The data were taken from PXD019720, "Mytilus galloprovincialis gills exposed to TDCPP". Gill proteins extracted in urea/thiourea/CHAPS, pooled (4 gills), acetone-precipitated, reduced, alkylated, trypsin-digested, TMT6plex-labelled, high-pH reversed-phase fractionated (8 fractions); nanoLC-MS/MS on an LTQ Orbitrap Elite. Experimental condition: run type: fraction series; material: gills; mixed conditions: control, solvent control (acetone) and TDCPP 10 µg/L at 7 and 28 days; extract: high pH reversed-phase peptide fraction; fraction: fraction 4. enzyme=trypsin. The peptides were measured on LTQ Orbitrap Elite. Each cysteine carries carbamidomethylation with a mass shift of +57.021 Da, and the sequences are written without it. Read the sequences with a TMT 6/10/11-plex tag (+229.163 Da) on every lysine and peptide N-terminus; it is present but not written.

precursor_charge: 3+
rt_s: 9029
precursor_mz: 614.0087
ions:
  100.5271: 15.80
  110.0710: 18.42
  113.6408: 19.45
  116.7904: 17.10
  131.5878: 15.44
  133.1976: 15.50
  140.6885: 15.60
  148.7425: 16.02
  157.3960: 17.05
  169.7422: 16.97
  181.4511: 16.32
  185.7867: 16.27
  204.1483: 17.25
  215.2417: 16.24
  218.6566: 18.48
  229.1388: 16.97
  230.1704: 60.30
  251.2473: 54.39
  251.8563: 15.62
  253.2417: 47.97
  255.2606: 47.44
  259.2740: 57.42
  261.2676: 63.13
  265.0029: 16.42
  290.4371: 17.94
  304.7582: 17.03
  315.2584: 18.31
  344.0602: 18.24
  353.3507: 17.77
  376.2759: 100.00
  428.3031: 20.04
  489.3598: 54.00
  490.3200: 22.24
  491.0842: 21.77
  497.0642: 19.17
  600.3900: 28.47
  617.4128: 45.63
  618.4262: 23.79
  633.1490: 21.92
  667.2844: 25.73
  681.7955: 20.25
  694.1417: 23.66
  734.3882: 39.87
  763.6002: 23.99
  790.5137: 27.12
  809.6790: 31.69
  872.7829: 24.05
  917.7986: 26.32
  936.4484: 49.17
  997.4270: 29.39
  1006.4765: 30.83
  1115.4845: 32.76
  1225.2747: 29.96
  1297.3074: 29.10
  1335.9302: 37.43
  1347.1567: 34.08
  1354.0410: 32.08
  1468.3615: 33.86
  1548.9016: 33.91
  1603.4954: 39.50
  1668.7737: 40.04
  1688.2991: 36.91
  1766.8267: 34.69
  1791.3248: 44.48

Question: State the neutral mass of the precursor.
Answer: By the relation M = (m/z − 1.00728) × 3, M is 1839.004 Da.

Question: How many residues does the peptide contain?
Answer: Residue count: 12.

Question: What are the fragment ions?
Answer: 376.2759 [y1] | 489.3598 [y2] | 617.4128 [y3] | 490.3200 [b2] | 734.3882 [b4] | 936.4484 [b6] | 600.3900 [y3-NH3] | 315.2584 [a1] | 230.1704 [tag ion]

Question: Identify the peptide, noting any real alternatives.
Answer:
#1 IFEDSDSSLQIK: 0.99

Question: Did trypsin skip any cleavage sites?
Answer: No site was missed.

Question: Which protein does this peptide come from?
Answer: Uncharacterized protein (MGAL_10B088817, A0A8B6HEA1), residues 654 to 665; number of other genes with the same peptide: 1.

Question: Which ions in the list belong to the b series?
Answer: b2, b4 and b6.

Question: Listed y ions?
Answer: y1, y2 and y3.